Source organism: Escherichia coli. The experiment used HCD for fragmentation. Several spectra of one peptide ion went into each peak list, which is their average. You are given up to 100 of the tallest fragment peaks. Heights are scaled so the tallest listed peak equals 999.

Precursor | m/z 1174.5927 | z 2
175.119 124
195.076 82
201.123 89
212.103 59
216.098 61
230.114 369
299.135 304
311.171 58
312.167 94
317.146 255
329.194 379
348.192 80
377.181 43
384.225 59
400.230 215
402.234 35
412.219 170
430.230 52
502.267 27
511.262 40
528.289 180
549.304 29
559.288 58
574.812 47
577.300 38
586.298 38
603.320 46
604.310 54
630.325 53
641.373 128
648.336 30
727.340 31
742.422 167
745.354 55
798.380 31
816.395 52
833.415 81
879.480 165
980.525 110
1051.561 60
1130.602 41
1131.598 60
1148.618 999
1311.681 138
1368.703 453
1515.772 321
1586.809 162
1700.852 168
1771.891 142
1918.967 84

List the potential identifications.
TQSLFANAFGYPATHTIQAPGR (very strong, 99%)

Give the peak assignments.
y1 (175.119); y3 (329.194); y4 (400.230); y5 (528.289); y6 (641.373); y7 (742.422); y8 (879.480); y9 (980.525); y10 (1051.561); y11 (1148.618); y11++ (574.812); y12 (1311.681); y14 (1515.772); y15 (1586.809); y16 (1700.852); y17 (1771.891); y18 (1918.967); b2 (230.114); b3 (317.146); b4 (430.230); b5 (577.300); b6 (648.336); b8 (833.415); y3-NH3 (312.167); y5-NH3 (511.262); y11-H2O (1130.602); y11-NH3 (1131.598); b2-H2O (212.103); b3-H2O (299.135); b4-H2O (412.219); b5-H2O (559.288); b6-H2O (630.325); b7-NH3 (745.354); b8-NH3 (816.395); a4 (402.234); a5 (549.304); int SL (201.123); int QS (216.098); int SLF (348.192)